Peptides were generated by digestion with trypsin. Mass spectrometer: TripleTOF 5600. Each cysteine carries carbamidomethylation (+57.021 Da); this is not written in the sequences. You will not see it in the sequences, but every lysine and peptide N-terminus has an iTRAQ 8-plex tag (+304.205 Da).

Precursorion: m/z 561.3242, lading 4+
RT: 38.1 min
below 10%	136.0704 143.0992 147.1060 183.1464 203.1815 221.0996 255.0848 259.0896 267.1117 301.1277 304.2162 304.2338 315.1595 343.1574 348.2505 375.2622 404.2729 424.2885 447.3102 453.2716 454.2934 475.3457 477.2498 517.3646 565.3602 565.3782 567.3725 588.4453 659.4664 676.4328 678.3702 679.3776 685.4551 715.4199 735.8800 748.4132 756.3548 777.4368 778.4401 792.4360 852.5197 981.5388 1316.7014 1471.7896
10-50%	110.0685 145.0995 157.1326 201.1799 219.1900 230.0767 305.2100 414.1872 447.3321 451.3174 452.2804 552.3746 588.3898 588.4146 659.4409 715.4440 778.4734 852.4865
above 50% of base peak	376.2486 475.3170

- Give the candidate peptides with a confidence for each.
  AVIALDGGLFEHYTK
Conf.: 99%

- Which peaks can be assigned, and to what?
    451.32 y1
  552.37 y2
  715.42 y3
  852.49 y4
  981.54 y5
  678.37 y9^2
  735.88 y10^2
  792.44 y11^2
  376.25 b1
  475.32 b2
  659.44 b4
  348.25 a1
  447.33 a2
  230.08 internal-DGG
  301.13 internal-HY
  110.07 imm H
  305.21 intact tag